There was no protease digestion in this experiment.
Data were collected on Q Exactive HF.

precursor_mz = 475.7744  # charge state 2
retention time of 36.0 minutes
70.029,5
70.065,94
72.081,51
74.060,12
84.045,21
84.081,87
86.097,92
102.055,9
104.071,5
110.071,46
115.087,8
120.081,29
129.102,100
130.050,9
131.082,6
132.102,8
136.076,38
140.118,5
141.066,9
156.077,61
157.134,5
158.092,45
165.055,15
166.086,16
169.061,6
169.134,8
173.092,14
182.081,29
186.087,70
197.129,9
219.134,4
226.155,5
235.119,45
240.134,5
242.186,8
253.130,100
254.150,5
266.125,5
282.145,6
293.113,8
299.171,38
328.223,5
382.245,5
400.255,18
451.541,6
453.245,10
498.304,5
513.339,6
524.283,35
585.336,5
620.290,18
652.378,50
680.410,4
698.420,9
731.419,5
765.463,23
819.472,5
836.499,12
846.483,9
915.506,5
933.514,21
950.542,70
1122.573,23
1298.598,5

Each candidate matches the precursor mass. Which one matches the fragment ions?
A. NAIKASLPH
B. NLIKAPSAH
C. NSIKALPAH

A
b and y ions with a match: 12 for A, 2 for B and 2 for C.

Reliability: very strong, 99%
Peak annotations: 70.065 is immonium P, 84.081 is immonium K-NH3, 86.097 is immonium L/I, 110.071 is immonium H, 156.077 is y1, 158.092 is a2, 169.061 is b2-NH3, 186.087 is b2, 235.119 is y2-H2O, 242.186 is internal IK, 253.130 is y2, 282.145 is b3-NH3, 299.171 is b3, 400.255 is internal IKAS, 453.245 is y4, 498.304 is b5, 524.283 is y5, 585.336 is b6, 652.378 is y6, 680.410 is b7-H2O, 698.420 is b7, 765.463 is y7, 819.472 is y8-NH3, 836.499 is y8, 950.542 is parent